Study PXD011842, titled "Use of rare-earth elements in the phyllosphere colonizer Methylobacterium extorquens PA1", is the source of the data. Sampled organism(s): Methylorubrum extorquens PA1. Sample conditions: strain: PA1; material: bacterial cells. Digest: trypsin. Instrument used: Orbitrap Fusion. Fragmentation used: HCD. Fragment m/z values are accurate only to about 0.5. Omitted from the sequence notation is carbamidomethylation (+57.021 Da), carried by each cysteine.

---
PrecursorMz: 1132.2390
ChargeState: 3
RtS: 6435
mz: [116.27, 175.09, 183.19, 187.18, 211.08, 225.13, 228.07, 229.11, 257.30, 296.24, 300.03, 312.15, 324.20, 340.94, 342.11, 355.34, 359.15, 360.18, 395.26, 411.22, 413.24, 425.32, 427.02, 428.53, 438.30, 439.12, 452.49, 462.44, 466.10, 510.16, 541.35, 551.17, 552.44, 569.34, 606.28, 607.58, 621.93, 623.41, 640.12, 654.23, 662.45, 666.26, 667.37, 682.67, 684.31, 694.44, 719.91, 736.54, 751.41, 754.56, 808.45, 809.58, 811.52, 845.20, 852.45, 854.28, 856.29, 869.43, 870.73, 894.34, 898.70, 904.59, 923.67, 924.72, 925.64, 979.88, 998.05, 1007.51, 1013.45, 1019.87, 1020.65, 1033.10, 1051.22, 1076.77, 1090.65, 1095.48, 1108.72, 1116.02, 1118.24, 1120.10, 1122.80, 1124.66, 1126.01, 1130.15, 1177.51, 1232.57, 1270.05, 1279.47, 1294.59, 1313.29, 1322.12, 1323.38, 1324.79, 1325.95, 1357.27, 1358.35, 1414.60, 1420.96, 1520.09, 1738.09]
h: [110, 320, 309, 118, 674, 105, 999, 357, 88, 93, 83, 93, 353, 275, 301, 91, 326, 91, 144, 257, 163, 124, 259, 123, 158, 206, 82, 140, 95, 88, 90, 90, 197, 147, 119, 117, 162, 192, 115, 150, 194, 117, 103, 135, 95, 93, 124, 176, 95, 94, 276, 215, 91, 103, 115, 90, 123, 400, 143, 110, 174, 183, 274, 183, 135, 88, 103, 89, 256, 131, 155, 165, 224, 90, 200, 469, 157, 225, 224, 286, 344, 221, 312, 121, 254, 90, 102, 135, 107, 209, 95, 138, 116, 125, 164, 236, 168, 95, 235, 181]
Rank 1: LNMPIIASAMDTVTEAPMAIAMAQN(+0.98)GGLGVIHR
Reliability: 95%
Not ruled out: -
Mods: deamidation on N25
Chemical formula: C145H244N40O45S4
Calculated monoisotopic mass: 3393.6917 Da
Precursor error: +1.0 ppm
Order not shown by the fragments: L1-N2, P4-I5, S8-M10, D11-E15, A16-I20, A21-M22, A23-Q24, L28-V30
Labelled peaks:
y1+ 175.09
b2-NH3+ 211.08
b2+ 228.07
y2+ 312.15
b3-NH3+ 342.11
b3+ 359.15
b3+ iso1 360.18
y3+ 425.32
y9++ 462.44
b5+ 569.34
y6+ 694.44
y7+ 751.41
y8+ 808.45
y17++ or b17-H2O++ 869.43
y18++ 904.59
y11+ 1122.80
y23++ 1177.51
b25++ 1294.59
y26++ 1322.12
y13+ 1324.79
y27++ 1357.27